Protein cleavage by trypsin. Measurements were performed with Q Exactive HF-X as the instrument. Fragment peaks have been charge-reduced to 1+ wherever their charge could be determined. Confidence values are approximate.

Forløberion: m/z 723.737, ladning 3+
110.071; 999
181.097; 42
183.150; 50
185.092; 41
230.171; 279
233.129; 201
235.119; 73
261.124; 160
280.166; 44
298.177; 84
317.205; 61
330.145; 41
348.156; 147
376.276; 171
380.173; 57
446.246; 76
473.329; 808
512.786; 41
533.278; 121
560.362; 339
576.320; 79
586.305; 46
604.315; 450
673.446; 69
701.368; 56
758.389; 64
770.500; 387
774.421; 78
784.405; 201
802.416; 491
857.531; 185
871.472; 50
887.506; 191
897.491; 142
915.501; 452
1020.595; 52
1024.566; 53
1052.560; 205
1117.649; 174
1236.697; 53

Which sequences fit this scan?
#1 (+229.16)-SESAPTLHPYSPLSPK(+229.16) (confidence 99%)

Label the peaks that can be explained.
110.07  immonium H
185.09  int SP
230.17  whole tag
233.13  int PY-CO
235.12  int HP
261.12  int PY
280.17  int SPL-H2O
298.18  int SPL
317.21  b1
330.15  int PYS-H2O
348.16  int PYS
376.28  y1
446.25  b2
473.33  y2
533.28  b3
560.36  y3
576.32  a4
586.31  b4-H2O
604.32  b4
673.45  y4
701.37  b5
770.50  y5
774.42  a6
784.41  b6-H2O
802.42  b6
857.53  y6
887.51  a7
897.49  b7-H2O
915.50  b7
1020.60  y7
1024.57  a8
1052.56  b8
1117.65  y8
1236.70  y9-H2O

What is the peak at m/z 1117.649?
m/z 1117.649 is identified as y8, representing the last 8 residues (PYSPLSPK), charge 1+.